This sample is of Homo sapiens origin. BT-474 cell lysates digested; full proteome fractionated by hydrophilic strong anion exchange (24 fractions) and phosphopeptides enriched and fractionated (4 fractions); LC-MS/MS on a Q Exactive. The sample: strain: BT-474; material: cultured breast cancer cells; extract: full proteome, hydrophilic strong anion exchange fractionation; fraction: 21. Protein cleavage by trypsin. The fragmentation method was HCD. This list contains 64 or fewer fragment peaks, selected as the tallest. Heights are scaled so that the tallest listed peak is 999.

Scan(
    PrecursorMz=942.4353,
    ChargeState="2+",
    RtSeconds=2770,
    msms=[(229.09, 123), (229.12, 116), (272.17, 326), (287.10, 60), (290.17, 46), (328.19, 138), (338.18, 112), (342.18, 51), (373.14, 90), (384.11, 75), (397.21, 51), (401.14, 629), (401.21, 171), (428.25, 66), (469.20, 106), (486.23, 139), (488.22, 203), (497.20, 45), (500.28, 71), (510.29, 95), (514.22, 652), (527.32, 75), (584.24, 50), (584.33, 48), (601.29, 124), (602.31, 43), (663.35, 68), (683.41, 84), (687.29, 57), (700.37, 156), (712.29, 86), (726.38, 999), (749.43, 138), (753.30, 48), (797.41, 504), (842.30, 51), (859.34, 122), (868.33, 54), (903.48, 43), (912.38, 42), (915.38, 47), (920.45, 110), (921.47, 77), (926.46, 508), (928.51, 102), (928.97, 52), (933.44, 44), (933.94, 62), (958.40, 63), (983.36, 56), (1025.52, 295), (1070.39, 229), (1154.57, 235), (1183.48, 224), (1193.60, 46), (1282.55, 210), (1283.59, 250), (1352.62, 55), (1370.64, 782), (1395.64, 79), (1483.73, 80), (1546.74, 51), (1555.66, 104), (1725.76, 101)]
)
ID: (+43.01)-ENNISEEVEAPEVEPR (99%)
Formula: C77H122N22O33; Theoretical neutral mass: 1882.8545 Da; Precursor mass error: +0.8 ppm; Explained intensity: 63%; Protein match: mRNA (2'-O-methyladenosine-N(6)-)-methyltransferase (PCIF1, Q9H4Z3); Position in protein: 385-400
Peak annotations:
272.17,y2
401.21,y3
500.28,y4
726.38,y6
797.41,y7
926.46,y8
1025.52,y9
1154.57,y10
1370.64,y12
1483.73,y13
287.10,b2
401.14,b3
514.22,b4
859.34,b7
958.40,b8
384.11,b3-NH3
497.20,b4-NH3
712.29,b6-H2O
373.14,a3
486.23,a4
229.09,internal NN
229.12,internal EV
342.18,internal NNI
397.21,internal VEAP